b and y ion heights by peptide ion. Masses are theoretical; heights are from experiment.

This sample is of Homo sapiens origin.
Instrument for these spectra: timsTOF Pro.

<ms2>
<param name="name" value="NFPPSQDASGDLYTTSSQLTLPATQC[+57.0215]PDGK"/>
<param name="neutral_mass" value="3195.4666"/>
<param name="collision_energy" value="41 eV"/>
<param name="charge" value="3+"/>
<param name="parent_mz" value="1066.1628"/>
<m_z>262.119 359.171 416.214 487.224 543.256 543.766 576.245 594.290 650.832 671.315 704.303 714.861 758.377 786.342 801.893 805.351 852.417 857.379 876.388 944.411 973.441 1086.525 1116.459 1187.573 1229.543 1300.657 1392.607 1428.715 1468.185 1493.654 1515.747 1681.734</m_z>
<I>17 14 13 20 25 21 14 15 24 49 7 15 10 27 12 33 19 9 28 10 100 10 12 14 2 12 18 14 14 8 10 10</I>
<ion>"b2" "b3" "y4" "y9++" "b5" "y10++" "y5" "y11++" "y12++" "b6" "y6" "y13++" "y14++" "b7" "y15++" "y7" "y16++" "b8" "y8" "b9" "y9" "y10" "b11" "y11" "b12" "y12" "b13" "y13" "y28++" "b14" "y14" "b16"</ion>
</ms2>

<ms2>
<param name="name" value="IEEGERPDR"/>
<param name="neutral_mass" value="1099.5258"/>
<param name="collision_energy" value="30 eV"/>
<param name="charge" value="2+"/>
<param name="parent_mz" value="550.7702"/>
<m_z>243.134 290.146 429.198 714.342 729.364 858.406 926.421</m_z>
<I>77 74 100 96 50 85 82</I>
<ion>"b2" "y2" "b4" "b6" "y6" "y7" "b8"</ion>
</ms2>

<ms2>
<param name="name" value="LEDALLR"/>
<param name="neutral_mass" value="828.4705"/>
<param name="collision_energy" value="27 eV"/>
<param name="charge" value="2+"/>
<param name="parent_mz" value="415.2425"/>
<m_z>288.203 358.161 401.287 429.198 472.324 587.351 716.394</m_z>
<I>25 14 16 19 35 100 89</I>
<ion>"y2" "b3" "y3" "b4" "y4" "y5" "y6"</ion>
</ms2>

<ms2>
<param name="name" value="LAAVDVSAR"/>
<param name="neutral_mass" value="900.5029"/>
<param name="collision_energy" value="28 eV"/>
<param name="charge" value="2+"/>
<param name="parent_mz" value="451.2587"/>
<m_z>256.166 432.257 547.283 646.352 717.389 788.426</m_z>
<I>47 100 51 49 69 40</I>
<ion>"b3" "y4" "y5" "y6" "y7" "y8"</ion>
</ms2>

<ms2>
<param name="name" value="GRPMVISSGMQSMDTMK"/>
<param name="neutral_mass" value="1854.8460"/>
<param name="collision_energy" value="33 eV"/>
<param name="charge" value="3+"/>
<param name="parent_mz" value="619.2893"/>
<m_z>278.153 327.691 371.207 379.201 420.683 442.223 443.234 494.228 541.292 572.784 625.268 654.376 712.300 741.408 828.440 840.359 885.461 971.399 1016.502 1028.421 1115.453 1144.560 1202.485 1231.592</m_z>
<I>38 67 47 29 47 38 30 54 89 30 32 45 100 46 27 90 67 31 4 15 25 9 53 17</I>
<ion>"y2" "b6++" "b7++" "y3" "y7++" "b4" "b9++" "y4" "b5" "b11++" "y5" "b6" "y6" "b7" "b8" "y7" "b9" "y8" "b10" "y9" "y10" "b11" "y11" "b12"</ion>
</ms2>

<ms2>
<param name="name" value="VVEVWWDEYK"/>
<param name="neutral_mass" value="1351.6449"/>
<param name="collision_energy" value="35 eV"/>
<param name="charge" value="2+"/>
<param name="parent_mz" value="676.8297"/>
<m_z>328.187 554.246 740.325 926.404 1025.473 1154.515 1253.584</m_z>
<I>75 94 83 68 93 100 56</I>
<ion>"b3" "y4" "y5" "y6" "y7" "y8" "y9"</ion>
</ms2>